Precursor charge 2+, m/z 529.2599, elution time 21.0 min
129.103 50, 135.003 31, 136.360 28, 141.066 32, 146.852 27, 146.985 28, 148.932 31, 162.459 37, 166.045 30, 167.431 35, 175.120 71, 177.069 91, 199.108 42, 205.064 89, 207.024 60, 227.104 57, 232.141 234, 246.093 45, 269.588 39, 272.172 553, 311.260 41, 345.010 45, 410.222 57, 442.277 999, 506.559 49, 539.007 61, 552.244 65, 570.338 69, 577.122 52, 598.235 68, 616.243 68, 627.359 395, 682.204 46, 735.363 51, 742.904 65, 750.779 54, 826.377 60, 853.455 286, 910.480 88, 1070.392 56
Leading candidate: M(ox)GPEGQPLGR
How sure: almost certain, 99%
Modifications: oxidation on M1
Elemental formula: C43H72N14O15S
Calculated monoisotopic mass: 1056.5022 Da
Explained intensity: 63%
Bonds covered: 7 of 9
Source protein: Major vault protein (MVP, Q14764)
Position in protein: 851-860
Organism: Homo sapiens
Observed mass: 1056.505 Da
Annotated peaks: 141.066 is b2-CH4SO, 175.120 is y1, 177.069 is a2, 199.108 is int PE-CO, 205.064 is b2, 227.104 is int PE, 232.141 is y2, 442.277 is y4, 552.244 is b6-CH4SO, 570.338 is y5, 598.235 is b6-H2O, 616.243 is b6, 627.359 is y6, 826.377 is b8, 853.455 is y8, 910.480 is y9

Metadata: The sample under study is from Homo sapiens. The fragmentation method was HCD.